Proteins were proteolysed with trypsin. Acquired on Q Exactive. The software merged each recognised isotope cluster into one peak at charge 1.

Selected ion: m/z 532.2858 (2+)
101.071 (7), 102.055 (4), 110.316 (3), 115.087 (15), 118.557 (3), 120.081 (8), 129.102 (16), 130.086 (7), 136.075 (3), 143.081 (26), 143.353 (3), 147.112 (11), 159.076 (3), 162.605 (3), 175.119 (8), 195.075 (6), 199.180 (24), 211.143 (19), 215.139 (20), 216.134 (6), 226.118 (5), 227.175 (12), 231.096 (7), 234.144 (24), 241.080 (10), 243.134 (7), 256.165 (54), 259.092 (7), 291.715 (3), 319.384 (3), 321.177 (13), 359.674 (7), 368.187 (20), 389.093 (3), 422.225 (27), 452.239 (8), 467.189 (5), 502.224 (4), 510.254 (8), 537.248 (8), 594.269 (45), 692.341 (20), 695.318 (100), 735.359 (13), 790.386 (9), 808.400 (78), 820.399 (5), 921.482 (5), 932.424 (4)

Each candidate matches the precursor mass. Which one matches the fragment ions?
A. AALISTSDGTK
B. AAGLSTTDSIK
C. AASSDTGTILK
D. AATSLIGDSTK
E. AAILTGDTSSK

Answer: E
Matched ions (b and y): 6 for A, 3 for B, 3 for C, 3 for D and 11 for E.

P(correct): 99%
Fragment ions: 147.112 (y1+), 234.144 (y2+), 321.177 (y3+), 422.225 (y4+), 537.248 (y5+), 594.269 (y6+), 695.318 (y7+), 808.400 (y8+), 921.482 (y9+), 143.081 (b2+), 256.165 (b3+), 129.102 (y1-H2O+), 130.086 (y1-NH3+), 216.134 (y2-H2O+), 790.386 (y8-H2O+), 452.239 (y9-H2O++), 115.087 (a2+), 159.076 (int(TG)), 199.180 (int(IL-CO)), 215.139 (int(LT)), 227.175 (int(IL))